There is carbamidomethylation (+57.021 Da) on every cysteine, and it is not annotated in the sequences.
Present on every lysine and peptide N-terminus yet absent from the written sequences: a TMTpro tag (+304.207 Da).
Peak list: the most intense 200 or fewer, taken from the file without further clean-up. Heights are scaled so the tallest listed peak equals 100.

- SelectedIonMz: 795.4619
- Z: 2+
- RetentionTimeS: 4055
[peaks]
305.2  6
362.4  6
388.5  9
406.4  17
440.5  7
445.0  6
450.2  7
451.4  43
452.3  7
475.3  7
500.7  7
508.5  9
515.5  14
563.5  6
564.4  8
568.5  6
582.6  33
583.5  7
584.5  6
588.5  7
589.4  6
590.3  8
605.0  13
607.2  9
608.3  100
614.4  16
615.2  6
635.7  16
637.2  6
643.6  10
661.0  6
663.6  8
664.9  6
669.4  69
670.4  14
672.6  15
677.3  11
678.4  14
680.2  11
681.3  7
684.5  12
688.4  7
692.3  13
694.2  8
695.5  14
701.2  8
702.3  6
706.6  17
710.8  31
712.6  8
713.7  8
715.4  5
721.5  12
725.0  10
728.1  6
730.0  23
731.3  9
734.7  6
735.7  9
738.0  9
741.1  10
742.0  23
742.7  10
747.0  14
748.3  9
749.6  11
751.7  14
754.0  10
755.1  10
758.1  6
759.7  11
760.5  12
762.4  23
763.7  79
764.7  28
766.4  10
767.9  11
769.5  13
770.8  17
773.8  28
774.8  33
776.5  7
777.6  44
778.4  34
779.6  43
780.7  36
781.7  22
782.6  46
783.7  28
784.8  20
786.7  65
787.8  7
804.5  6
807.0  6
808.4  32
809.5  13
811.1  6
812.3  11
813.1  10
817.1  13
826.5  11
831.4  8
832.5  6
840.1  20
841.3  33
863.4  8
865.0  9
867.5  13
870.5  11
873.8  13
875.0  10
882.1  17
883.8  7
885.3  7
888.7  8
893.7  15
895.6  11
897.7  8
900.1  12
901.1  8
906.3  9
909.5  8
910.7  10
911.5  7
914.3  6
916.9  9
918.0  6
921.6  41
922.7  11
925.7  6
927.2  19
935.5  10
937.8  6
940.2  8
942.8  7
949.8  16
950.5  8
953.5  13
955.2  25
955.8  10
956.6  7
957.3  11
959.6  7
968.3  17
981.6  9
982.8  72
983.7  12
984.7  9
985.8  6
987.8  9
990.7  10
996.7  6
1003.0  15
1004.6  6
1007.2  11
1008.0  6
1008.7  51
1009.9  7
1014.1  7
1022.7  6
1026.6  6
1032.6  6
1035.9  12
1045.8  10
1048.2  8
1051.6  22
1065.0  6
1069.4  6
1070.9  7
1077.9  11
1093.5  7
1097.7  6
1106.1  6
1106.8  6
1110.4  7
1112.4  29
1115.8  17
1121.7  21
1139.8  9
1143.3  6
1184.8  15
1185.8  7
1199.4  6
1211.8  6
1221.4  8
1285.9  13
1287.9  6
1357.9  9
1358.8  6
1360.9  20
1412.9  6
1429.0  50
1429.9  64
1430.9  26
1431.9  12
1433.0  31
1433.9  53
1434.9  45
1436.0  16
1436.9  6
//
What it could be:
* TSDSLLSMK - almost certain, 99%
PTMs: only the fixed ones
Chemical formula: C56[13C]14H122N12[15N]4O22S
Precursor error: +6.4 ppm
Matched intensity: 26%
Cleavages seen: 8 of 8
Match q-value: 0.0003
Source protein: Fanconi anemia group I protein (FANCI, Q9NVI1)
Position in protein: 800-808
Peak annotations:
451.4 → y(1)
582.6 → y(2)
669.4 → y(3)
782.6 → y(4)
895.6 → y(5)
982.8 → y(6)
1097.7 → y(7)
1184.8 → y(8)
406.4 → b(1)
608.3 → b(3)
695.5 → b(4)
808.4 → b(5)
921.6 → b(6)
1008.7 → b(7)
1139.8 → b(8)
475.3 → b(2)-H2O
590.3 → b(3)-H2O
990.7 → b(7)-H2O
1121.7 → b(8)-H2O
786.7 → parent-H2O++
452.3 → y(1) iso1
583.5 → y(2) iso1
670.4 → y(3) iso1
783.7 → y(4) iso1
809.5 → b(5) iso1
922.7 → b(6) iso1
983.7 → y(6) iso1
1009.9 → b(7) iso1
1185.8 → y(8) iso1

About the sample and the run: The sample was sourced from Homo sapiens. The digesting enzyme was trypsin. Peptides were fragmented with CID. MS2 resolution: low (0.5 m/z tolerance).